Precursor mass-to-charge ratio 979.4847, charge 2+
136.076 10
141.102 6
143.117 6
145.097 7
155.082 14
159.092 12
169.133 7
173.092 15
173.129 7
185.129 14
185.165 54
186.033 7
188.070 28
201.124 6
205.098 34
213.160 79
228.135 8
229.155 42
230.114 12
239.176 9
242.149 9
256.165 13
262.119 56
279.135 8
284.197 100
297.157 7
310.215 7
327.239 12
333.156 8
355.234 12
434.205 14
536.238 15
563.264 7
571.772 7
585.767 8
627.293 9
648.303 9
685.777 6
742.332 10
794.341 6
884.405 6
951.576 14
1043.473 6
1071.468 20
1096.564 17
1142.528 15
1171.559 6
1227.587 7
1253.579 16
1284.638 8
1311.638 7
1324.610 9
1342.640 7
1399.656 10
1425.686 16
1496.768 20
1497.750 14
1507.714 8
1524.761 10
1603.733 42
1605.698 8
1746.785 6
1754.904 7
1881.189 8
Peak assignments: 205.098 y1; 262.119 y2; 333.156 y3; 434.205 y4; 1603.733 y15; 213.160 b2; 284.197 b3; 355.234 b4; 1096.564 b11; 1311.638 b13; 1425.686 b14; 1524.761 b15; 185.165 a2; 327.239 a4; 1496.768 a15; 145.097 internal-TA-CO; 155.082 internal-PG; 173.092 internal-TA; 173.129 internal-VT-CO; 185.129 internal-LA; 201.124 internal-VT; 230.114 internal-TAG; 256.165 internal-LAA; 297.157 internal-AAPG; 159.092 immonium W
Best match: VLAAPGMNRADSQNVTAGW
Certainty: 99%
Modifications: none; Precursor mass error: +3.7 ppm; Explained intensity: 60%; Bonds covered: 10 of 18; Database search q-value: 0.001; Taxon: Nitrospira moscoviensis

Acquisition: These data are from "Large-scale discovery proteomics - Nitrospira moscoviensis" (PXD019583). Sample species: Nitrospira moscoviensis. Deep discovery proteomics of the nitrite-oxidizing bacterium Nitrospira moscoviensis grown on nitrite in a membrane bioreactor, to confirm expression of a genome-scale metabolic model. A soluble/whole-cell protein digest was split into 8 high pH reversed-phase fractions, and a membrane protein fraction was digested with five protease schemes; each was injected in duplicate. Recorded for this sample: strain: M-1; genome: NZ_CP011801.1; material: cells; medium: NOB mineral salts medium with nitrite; setting: membrane bioreactor, steady state; extract: membrane protein fraction (DDM solubilised). Digestion of the proteins employed chymotrypsin. For these measurements the instrument was Q Exactive.